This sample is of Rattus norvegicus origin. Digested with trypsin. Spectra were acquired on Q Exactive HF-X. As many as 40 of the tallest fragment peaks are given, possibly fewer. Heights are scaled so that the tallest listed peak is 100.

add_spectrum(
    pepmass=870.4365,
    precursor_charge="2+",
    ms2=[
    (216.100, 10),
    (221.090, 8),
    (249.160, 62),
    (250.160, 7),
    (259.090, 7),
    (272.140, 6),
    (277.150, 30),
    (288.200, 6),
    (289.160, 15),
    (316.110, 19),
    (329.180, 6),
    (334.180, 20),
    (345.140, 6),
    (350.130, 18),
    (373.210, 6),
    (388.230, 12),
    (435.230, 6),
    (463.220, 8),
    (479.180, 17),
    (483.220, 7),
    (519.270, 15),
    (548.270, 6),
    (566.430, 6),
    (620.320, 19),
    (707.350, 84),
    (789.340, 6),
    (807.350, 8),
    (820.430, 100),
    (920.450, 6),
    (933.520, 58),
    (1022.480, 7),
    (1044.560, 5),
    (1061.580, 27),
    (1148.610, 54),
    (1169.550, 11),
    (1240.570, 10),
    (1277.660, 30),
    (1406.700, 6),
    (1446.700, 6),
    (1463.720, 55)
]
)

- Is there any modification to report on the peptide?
  No.

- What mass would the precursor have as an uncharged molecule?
  M = (m/z − 1.00728) × 2 = 1738.858 Da.

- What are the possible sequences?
  #1 IYGEESQIISTMVNR (prob. 99%)

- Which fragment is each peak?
  int SQ: 216.100
a2: 249.160
y2-NH3: 272.140
b2: 277.150
y2: 289.160
int SQI: 329.180
b3: 334.180
int ESQ: 345.140
y3: 388.230
b4: 463.220
int YGEE: 479.180
y4: 519.270
y5: 620.320
y6: 707.350
b7-H2O: 789.340
b7: 807.350
y7: 820.430
b8: 920.450
y8: 933.520
y9-NH3: 1044.560
y9: 1061.580
y10: 1148.610
y11: 1277.660
y12: 1406.700
y13-NH3: 1446.700
y13: 1463.720

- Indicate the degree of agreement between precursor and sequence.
  theoretical_mz=870.4353; error=+1.4 ppm.

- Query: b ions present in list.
  b2, b3, b4, b7 and b8.